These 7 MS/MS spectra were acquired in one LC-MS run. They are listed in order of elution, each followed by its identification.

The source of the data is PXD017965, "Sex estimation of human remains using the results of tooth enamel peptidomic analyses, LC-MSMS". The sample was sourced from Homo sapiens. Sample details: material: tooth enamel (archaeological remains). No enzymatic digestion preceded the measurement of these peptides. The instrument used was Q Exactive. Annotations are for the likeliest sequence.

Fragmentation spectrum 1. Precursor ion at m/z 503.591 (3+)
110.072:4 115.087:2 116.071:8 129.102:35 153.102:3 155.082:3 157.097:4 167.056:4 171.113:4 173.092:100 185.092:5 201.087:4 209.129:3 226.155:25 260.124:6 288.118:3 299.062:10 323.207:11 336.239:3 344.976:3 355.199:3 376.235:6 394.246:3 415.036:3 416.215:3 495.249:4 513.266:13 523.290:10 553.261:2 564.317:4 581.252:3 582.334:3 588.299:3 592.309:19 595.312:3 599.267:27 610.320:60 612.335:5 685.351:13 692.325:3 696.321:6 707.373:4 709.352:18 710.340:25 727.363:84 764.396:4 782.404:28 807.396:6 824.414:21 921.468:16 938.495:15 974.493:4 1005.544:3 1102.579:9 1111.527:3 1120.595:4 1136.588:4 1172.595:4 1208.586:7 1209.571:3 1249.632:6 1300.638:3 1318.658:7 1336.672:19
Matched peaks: 155.082 [y_2-H2O]; 157.097 [internal SP-CO]; 173.092 [y_2]; 185.092 [internal SP]; 201.087 [internal AE]; 209.129 [b_2-NH3]; 226.155 [b_2]; 260.124 [y_3]; 288.118 [internal AES]; 323.207 [internal PPK]; 336.239 [b_3-H2O]; 355.199 [internal PKE]; 394.246 [internal PPKA]; 416.215 [internal KAES]; 513.266 [internal PKAES]; 523.290 [internal PPKAE]; 588.299 [y_6]; 595.312 [b_5-NH3]; 599.267 [internal PKEED]; 610.320 [internal PPKAES]; 612.335 [b_5]; 685.351 [y_7]; 696.321 [internal PKEEDP]; 709.352 [b_6-H2O]; 710.340 [b_6-NH3]; 727.363 [b_6]; 764.396 [y_8-H2O]; 782.404 [y_8]; 824.414 [b_7]; 921.468 [b_8]; 1102.579 [b_10-H2O]; 1120.595 [b_10]; 1249.632 [b_11]; 1318.658 [b_12-H2O]; 1336.672 [b_12]
Candidate peptides:
- KPKEEDPPKAESPG | 99%
PTMs: none; Elemental formula: C65H105N17O24; Calculated monoisotopic mass: 1507.7518 Da; Protein: Enamelin (ENAM, Q9NRM1); Protein's organism: Homo sapiens; Observed mass: 1507.751 Da; Stretches of unproven order: K1-P2, K3-E5, K9-A10, P13-G14

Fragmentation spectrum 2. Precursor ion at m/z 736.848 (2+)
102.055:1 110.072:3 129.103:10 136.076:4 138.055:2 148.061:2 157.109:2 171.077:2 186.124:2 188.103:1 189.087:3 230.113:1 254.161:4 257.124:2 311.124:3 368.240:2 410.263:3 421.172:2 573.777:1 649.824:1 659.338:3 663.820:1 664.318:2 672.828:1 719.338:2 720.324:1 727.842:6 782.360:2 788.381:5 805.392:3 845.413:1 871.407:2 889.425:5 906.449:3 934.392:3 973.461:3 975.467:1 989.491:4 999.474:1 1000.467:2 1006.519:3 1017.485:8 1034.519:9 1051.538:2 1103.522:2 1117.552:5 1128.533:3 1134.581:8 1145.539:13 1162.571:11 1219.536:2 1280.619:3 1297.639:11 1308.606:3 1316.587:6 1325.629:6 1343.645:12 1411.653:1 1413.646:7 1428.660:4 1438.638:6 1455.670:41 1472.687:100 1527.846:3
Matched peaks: 102.055 [imm. E]; 110.072 [imm. H]; 136.076 [imm. Y]; 148.061 [y_1]; 254.161 [b_2]; 311.124 [y_2]; 410.263 [b_3]; 421.172 [y_3-H2O]; 659.338 [b_5-NH3]; 727.842 [parent-H2O++]; 788.381 [b_6-NH3]; 889.425 [b_7-NH3]; 906.449 [b_7]; 934.392 [y_7]; 1006.519 [a_8]; 1017.485 [b_8-NH3]; 1034.519 [b_8]; 1134.581 [a_9]; 1145.539 [b_9-NH3]; 1162.571 [b_9]; 1219.536 [y_9]; 1297.639 [a_10]; 1308.606 [b_10-NH3]; 1316.587 [y_10]; 1325.629 [b_10]; 1472.687 [parent]
Candidate peptides:
- RPREHETQQYE | 99%
PTMs: none; Elemental formula: C61H93N21O22; Calculated monoisotopic mass: 1471.6804 Da; Protein: Ameloblastin (AMBN, Q9NP70); Protein's organism: Homo sapiens; Observed mass: 1471.681 Da; Stretches of unproven order: H5-T7

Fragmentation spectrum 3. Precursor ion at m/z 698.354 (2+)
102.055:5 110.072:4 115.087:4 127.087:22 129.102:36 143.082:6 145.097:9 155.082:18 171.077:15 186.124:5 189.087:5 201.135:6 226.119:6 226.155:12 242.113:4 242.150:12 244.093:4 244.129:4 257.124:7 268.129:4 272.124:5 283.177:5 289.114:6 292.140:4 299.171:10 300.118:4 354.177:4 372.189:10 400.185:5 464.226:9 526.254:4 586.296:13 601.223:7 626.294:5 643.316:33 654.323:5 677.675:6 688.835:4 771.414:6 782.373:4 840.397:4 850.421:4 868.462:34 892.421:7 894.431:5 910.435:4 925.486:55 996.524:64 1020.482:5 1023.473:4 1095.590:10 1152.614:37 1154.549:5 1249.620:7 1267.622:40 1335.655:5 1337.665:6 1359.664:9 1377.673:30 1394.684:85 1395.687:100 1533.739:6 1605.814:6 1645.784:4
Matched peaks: 102.055 [imm. E]; 226.119 [internal AGP]; 244.093 [b_3]; 272.124 [internal DGV]; 283.177 [internal GPK]; 372.189 [a_5]; 400.185 [b_5]; 586.296 [y_6]; 626.294 [y_7-NH3]; 643.316 [y_7]; 771.414 [y_8]; 868.462 [y_9]; 925.486 [y_10]; 996.524 [y_11]; 1095.590 [y_12]; 1152.614 [y_13]; 1249.620 [y_14-H2O]
Candidate peptides:
- GADGVAGPKGPAGERG | 99%
PTMs: none; Elemental formula: C57H94N20O21; Calculated monoisotopic mass: 1394.6902 Da; Protein: Collagen alpha-1(I) chain (COL1A1, P02452); Protein's organism: Homo sapiens; Observed mass: 1394.693 Da; Stretches of unproven order: G1-D3, P11-G16

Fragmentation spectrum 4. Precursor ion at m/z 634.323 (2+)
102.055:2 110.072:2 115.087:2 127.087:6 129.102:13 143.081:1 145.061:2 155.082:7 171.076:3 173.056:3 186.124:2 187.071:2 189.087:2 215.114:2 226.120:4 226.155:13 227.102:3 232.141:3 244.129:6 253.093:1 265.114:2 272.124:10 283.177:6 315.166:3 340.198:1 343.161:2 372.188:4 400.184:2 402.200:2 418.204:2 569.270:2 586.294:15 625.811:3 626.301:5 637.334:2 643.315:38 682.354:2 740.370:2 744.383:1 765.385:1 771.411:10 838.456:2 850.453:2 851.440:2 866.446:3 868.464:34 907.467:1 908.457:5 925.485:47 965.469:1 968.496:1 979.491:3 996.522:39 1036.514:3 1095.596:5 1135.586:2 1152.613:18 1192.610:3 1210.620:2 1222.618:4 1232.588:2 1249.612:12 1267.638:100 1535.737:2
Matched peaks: 102.055 [imm. E]; 127.087 [internal GP-CO]; 145.061 [a_2]; 155.082 [internal GP]; 173.056 [b_2]; 186.124 [internal KG]; 187.071 [internal GE]; 215.114 [y_2-NH3]; 226.120 [internal AGP]; 226.155 [internal PK]; 232.141 [y_2]; 244.129 [a_3]; 272.124 [b_3]; 283.177 [internal GPK]; 315.166 [a_4]; 340.198 [internal GPKG]; 343.161 [b_4]; 372.188 [a_5]; 400.184 [b_5]; 418.204 [y_4]; 569.270 [y_6-NH3]; 586.294 [y_6]; 625.811 [parent-NH3++]; 643.315 [y_7]; 682.354 [b_8]; 771.411 [y_8]; 851.440 [y_9-NH3]; 868.464 [y_9]; 907.467 [b_11]; 908.457 [y_10-NH3]; 925.485 [y_10]; 979.491 [y_11-NH3]; 996.522 [y_11]; 1036.514 [b_12]; 1095.596 [y_12]; 1135.586 [y_13-NH3]; 1152.613 [y_13]; 1192.610 [b_13]; 1267.638 [parent]
Candidate peptides:
- DGVAGPKGPAGERG | 99%
PTMs: none; Elemental formula: C52H86N18O19; Calculated monoisotopic mass: 1266.6317 Da; Protein: Collagen alpha-1(I) chain (COL1A1, P02452); Protein's organism: Homo sapiens; Observed mass: 1266.631 Da; Stretches of unproven order: P9-A10

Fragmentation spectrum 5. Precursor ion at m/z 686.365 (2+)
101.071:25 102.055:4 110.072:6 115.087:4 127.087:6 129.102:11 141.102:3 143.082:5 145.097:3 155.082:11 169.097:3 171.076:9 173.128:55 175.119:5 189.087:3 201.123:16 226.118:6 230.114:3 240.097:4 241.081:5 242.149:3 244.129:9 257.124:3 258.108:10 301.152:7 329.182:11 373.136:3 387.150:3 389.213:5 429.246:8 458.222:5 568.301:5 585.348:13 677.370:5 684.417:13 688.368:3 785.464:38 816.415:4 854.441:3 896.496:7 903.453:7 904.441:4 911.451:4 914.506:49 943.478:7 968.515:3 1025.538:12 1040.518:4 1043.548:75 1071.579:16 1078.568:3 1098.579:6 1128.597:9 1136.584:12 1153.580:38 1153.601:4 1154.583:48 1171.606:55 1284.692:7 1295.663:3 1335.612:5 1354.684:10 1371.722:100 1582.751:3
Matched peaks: 101.071 [imm. Q]; 102.055 [imm. E]; 127.087 [internal GP-CO]; 141.102 [internal PA-CO]; 155.082 [internal GP]; 169.097 [internal PA]; 173.128 [a_2]; 201.123 [b_2]; 226.118 [y_3-H2O]; 230.114 [internal QE-CO]; 240.097 [internal QE-H2O]; 242.149 [internal LQ]; 244.129 [y_3]; 258.108 [internal QE]; 301.152 [y_4]; 329.182 [b_3]; 387.150 [internal QEE]; 429.246 [y_5]; 458.222 [b_4]; 585.348 [y_6]; 684.417 [y_7]; 785.464 [y_8]; 896.496 [y_9-H2O]; 914.506 [y_9]; 943.478 [b_8]; 1025.538 [y_10-H2O]; 1043.548 [y_10]; 1071.579 [b_9]; 1128.597 [b_10]; 1153.601 [y_11-H2O]; 1154.583 [y_11-NH3]; 1171.606 [y_11]; 1284.692 [y_12]; 1371.722 [parent]
Candidate peptides:
- SLQEETVRKGPAG | 99%
PTMs: none; Elemental formula: C57H98N18O21; Calculated monoisotopic mass: 1370.7154 Da; Protein: Collagen alpha-2(I) chain (COL1A2, P08123); Protein's organism: Homo sapiens; Observed mass: 1370.715 Da; Stretches of unproven order: P11-G13

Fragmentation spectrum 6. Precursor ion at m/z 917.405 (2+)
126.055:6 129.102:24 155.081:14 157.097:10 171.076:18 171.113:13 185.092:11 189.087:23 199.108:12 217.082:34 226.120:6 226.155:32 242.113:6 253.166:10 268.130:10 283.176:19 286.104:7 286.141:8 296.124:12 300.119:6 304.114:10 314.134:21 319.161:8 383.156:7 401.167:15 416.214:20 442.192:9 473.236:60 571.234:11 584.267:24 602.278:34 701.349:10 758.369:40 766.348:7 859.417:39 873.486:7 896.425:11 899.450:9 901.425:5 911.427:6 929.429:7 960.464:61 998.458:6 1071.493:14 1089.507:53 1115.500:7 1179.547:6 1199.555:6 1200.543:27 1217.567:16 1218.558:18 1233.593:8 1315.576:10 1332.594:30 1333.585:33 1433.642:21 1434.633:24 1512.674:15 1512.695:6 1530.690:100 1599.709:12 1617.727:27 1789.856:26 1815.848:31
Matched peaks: 129.102 [internal GV-CO]; 155.081 [internal GP]; 157.097 [internal GV]; 171.113 [internal PT-CO]; 185.092 [internal SP]; 189.087 [a_2]; 199.108 [internal PT]; 217.082 [b_2]; 226.155 [internal PK]; 268.130 [internal SPT-H2O]; 283.176 [internal GPK]; 286.104 [b_3-H2O]; 286.141 [internal SPT]; 296.124 [internal ESP-H2O]; 304.114 [b_3]; 314.134 [internal ESP]; 319.161 [y_3]; 383.156 [b_4-H2O]; 401.167 [b_4]; 416.214 [y_4]; 442.192 [internal PTDQ]; 473.236 [y_5]; 571.234 [internal PTDQE]; 584.267 [y_6-H2O]; 602.278 [y_6]; 701.349 [y_7]; 758.369 [y_8]; 859.417 [y_9]; 960.464 [y_10]; 1071.493 [y_11-H2O]; 1089.507 [y_11]; 1199.555 [y_12-H2O]; 1200.543 [y_12-NH3]; 1217.567 [y_12]; 1315.576 [y_13-NH3]; 1332.594 [y_13]; 1433.642 [y_14]; 1434.633 [y_14 13C]; 1512.674 [y_15-H2O]; 1530.690 [y_15]; 1599.709 [y_16-H2O]; 1617.727 [y_16]
Candidate peptides:
- SESPTDQETTGVEGPKGD | 99%
PTMs: none; Elemental formula: C73H116N20O35; Calculated monoisotopic mass: 1832.7912 Da; Protein: Collagen alpha-1(I) chain (COL1A1, P02452); Protein's organism: Homo sapiens; Observed mass: 1832.795 Da; Stretches of unproven order: S1-E2, K16-D18

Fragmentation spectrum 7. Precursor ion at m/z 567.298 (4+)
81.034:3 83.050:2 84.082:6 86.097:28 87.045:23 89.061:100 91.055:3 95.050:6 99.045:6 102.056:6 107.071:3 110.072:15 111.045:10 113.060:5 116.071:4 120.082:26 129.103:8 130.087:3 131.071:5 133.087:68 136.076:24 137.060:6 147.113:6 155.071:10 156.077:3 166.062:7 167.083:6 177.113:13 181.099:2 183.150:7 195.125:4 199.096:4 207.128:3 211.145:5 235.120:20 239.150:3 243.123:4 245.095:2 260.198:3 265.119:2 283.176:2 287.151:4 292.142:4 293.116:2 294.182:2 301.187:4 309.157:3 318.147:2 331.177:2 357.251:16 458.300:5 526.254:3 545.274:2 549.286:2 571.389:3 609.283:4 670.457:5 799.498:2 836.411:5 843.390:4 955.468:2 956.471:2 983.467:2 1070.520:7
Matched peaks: 84.082 [imm. K-NH3]; 86.097 [imm. L/I]; 102.056 [imm. E]; 110.072 [imm. H]; 120.082 [imm. F]; 129.103 [y_1-H2O]; 130.087 [y_1-NH3]; 136.076 [imm. Y]; 147.113 [y_1]; 235.120 [b_2]; 260.198 [y_2]; 292.142 [internal HPG]; 318.147 [internal PGY]; 357.251 [y_3]; 458.300 [y_4]; 526.254 [b_5]; 545.274 [internal PGYIN]; 571.389 [y_5]; 609.283 [internal PGHPGY]; 670.457 [y_6]; 799.498 [y_7]; 843.390 [b_8]; 955.468 [b_17++]; 956.471 [b_9]; 1070.520 [b_10]
Candidate peptides:
- PHPGHPGYINFSYEVLTPLK | 99%
PTMs: none; Elemental formula: C108H156N26O28; Calculated monoisotopic mass: 2265.1582 Da; Protein: Amelogenin, X isoform (AMELX, Q99217); Protein's organism: Homo sapiens; Observed mass: 2265.163 Da; Stretches of unproven order: P1-H2, P3-H5, P6-Y8, F11-Y13